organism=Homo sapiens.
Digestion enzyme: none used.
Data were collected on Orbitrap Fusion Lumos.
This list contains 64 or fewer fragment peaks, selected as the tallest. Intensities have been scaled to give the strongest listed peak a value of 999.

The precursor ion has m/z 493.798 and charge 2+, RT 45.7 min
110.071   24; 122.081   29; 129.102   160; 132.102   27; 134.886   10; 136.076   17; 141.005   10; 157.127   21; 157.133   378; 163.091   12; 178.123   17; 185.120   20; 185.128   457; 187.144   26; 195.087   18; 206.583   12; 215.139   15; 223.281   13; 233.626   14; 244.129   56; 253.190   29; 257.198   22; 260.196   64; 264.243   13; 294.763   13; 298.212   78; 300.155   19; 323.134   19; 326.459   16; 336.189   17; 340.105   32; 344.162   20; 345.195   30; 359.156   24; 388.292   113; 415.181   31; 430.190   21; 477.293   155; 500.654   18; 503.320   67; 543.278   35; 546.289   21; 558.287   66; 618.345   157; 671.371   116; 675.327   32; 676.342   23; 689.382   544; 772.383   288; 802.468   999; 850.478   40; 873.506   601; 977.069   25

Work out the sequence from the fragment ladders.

The precursor at m/z 493.798 with charge 2+ has a neutral mass of 985.581 Da.

The y ions, taken from the C-terminus, build up from water plus a proton (19.018):
y1 132.102: +113.084 = L/I
y2 260.196: +128.094 = K
y3 388.292: +128.096 = K
y4 503.320: +115.028 = D
y5 618.345: +115.025 = D
y6 689.382: +71.037 = A
y7 802.468: +113.086 = L/I
y8 873.506: +71.038 = A
Difference between MH+ and the last y ion: 113.08 = L/I

With a proton (1.007) as the starting point, the b ladder from the N-terminus reads:
b2 185.128: +184.121 = a gap that fits A + L/I (order open)
b3 298.212: +113.084 = L/I

matched_peptide = LALADDKKL; calculated_mass = 985.581 Da. The ladders do not distinguish L from I.

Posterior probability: 99%
Matched peaks:
  132.102 y1
  157.133 a2
  185.128 b2
  244.129 internal DK
  257.198 internal KK
  260.196 y2
  298.212 b3
  300.155 internal LAD
  336.189 y6-H2O²⁺
  345.195 y6²⁺
  359.156 internal DDK
  388.292 y3
  415.181 internal LADD
  430.190 internal ADDK
  503.320 y4
  618.345 y5
  671.371 y6-H2O
  689.382 y6
  802.468 y7
  873.506 y8